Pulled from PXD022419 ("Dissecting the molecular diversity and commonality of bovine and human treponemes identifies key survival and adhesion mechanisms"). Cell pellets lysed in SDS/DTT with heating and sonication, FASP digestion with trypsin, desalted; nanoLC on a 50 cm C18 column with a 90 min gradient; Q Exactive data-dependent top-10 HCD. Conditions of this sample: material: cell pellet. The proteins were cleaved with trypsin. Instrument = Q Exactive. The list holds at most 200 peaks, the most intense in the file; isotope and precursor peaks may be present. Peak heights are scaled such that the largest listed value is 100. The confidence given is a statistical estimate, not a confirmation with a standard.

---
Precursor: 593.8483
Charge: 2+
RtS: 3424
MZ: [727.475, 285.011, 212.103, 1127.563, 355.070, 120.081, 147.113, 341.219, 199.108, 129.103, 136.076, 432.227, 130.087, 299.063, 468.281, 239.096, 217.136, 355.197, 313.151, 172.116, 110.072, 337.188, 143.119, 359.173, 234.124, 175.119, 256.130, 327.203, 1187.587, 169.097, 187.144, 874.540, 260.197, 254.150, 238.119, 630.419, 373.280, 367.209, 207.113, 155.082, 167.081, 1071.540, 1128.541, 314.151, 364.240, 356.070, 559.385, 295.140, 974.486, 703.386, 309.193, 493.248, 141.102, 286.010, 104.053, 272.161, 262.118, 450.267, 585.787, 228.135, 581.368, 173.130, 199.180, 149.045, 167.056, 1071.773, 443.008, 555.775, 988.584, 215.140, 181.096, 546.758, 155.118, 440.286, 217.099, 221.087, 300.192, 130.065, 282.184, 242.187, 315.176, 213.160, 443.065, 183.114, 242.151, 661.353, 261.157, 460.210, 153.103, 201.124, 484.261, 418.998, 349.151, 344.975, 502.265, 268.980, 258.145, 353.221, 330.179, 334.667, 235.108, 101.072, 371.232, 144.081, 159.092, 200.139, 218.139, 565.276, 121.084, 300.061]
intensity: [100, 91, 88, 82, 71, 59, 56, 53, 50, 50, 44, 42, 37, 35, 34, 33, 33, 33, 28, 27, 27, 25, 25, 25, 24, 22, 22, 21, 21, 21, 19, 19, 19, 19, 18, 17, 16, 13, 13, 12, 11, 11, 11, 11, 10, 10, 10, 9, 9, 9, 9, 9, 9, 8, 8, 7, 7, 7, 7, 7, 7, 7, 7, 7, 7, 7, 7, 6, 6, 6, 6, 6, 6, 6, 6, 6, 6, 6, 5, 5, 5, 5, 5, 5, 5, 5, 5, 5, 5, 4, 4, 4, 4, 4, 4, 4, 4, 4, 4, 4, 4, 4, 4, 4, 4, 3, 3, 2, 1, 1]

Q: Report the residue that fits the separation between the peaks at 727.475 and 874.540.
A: Peak-to-peak difference 147.065; matches phenylalanine (F), residue mass 147.068.

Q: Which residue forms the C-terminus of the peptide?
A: Lysine [K].

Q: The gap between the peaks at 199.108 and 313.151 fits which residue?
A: The residue matching the gap of 114.043 is asparagine (N), residue mass 114.043.

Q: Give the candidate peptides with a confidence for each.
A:
#1 TPNFPASVLLK: confident, 99%

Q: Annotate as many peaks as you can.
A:
m/z 727.475: y7
m/z 120.081: Imm-F
m/z 147.113: y1
m/z 199.108: b2
m/z 129.103: y1-H2O
m/z 130.087: y1-NH3
m/z 468.281: internal PASVL
m/z 355.197: internal PASV
m/z 313.151: b3
m/z 359.173: internal PNF
m/z 256.130: internal PAS
m/z 874.540: y8
m/z 260.197: y2
m/z 238.119: internal PAS-H2O
m/z 630.419: y6
m/z 373.280: y3
m/z 364.240: y7++
m/z 559.385: y5
m/z 295.140: b3-H2O
m/z 581.368: internal PASVLL
m/z 988.584: y9
m/z 181.096: b2-H2O
m/z 300.192: internal SVL
m/z 282.184: internal SVL-H2O
m/z 242.187: y2-H2O
m/z 258.145: internal ASV
m/z 371.232: internal ASVL
m/z 121.084: Imm-F M+1

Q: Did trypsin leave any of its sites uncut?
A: Zero.

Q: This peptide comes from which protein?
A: ABC transporter permease (FUT82_05930, A0AAE6ITF4, Treponema phagedenis), residues 185 to 195 (other genes whose proteins hold it: 1).